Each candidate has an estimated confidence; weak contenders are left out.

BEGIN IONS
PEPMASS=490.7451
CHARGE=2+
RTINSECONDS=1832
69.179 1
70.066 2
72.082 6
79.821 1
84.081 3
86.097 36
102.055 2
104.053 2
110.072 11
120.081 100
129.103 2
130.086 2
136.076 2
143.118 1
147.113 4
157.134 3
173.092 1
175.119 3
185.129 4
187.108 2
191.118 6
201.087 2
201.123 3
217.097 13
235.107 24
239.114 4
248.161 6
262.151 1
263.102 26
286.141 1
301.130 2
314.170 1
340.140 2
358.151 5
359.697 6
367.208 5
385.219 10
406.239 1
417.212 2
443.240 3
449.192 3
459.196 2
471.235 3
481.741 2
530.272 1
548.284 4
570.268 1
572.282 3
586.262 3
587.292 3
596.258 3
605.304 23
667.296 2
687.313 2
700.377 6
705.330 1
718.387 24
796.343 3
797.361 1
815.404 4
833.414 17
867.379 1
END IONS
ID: FDLGYHTK
Confidence: 99%
Molecular formula: C46H65N11O13; Explained intensity: 80%; Species: Paracoccus denitrificans; Residues the ladder does not order: none
Peak identities:
m/z 84.081: immonium K-NH3
m/z 86.097: immonium L/I
m/z 110.072: immonium H
m/z 120.081: immonium F
m/z 129.103: y1-H2O
m/z 130.086: y1-NH3
m/z 136.076: immonium Y
m/z 147.113: y1
m/z 235.107: a2
m/z 239.114: int HT
m/z 248.161: y2
m/z 263.102: b2
m/z 286.141: int DLG
m/z 301.130: int YH
m/z 358.151: int GYH
m/z 359.697: y6^2+
m/z 367.208: y3-H2O
m/z 385.219: y3
m/z 417.212: y7^2+
m/z 459.196: int GYHT
m/z 471.235: int LGYH
m/z 481.741: precursor-H2O^2+
m/z 530.272: y4-H2O
m/z 548.284: y4
m/z 587.292: y5-H2O
m/z 605.304: y5
m/z 700.377: y6-H2O
m/z 718.387: y6
m/z 815.404: y7-H2O
m/z 833.414: y7

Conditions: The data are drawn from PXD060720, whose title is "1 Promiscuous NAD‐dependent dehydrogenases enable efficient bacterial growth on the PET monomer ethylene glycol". Organism: Paracoccus denitrificans SD1. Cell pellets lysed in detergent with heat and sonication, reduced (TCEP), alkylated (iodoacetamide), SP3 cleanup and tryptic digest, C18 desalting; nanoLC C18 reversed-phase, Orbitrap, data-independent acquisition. Sample conditions: material: cells. Proteins were cut into peptides with trypsin. The fragmentation method was HCD, and the measurements were made on Orbitrap Exploris 480.